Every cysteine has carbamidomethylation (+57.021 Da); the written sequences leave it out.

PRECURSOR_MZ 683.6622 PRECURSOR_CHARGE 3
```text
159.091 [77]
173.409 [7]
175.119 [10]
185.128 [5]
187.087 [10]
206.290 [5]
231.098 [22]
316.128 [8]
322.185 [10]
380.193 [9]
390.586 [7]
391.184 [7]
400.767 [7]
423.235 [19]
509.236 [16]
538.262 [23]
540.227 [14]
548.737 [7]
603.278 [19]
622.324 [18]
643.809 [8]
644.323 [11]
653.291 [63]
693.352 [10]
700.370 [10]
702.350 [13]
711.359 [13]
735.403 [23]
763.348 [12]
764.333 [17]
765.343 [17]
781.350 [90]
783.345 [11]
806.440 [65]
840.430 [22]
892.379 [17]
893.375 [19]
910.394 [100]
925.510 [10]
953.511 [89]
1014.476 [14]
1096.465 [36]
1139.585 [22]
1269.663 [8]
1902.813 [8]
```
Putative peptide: LEHEILAFWEQDDTFR, secure, 99%
Modifications: none; Formula: C94H133N23O29; Calculated mass: 2047.9640 Da; Precursor error: +0.4 ppm; Matched intensity: 75%; Bond coverage: 13 of 15; Protein: Isoleucine--tRNA ligase (ileS, A0A0D8FWJ5); Position in protein: 22-37; Order not fixed by the main ion series: L1-H3
Identified fragments: imm(W) = 159.091 | y1 = 175.119 | internal LA = 185.128 | internal WE = 316.128 | y2 = 322.185 | b3 = 380.193 | y3 = 423.235 | b4 = 509.236 | y4 = 538.262 | y8-NH3^2 = 540.227 | y8^2 = 548.737 | b5 = 622.324 | y5 = 653.291 | b6 = 735.403 | y6 = 781.350 | b7 = 806.440 | y7-H2O = 892.379 | y7-NH3 = 893.375 | y7 = 910.394 | a8 = 925.510 | b8 = 953.511 | y8 = 1096.465 | b9 = 1139.585

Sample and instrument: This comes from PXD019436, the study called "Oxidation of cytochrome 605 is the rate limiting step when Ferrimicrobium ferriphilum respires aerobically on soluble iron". Species: Ferrimicrobium acidiphilum DSM 19497. The protease here was trypsin. Fragmentation was carried out by HCD, with Orbitrap Fusion as the instrument.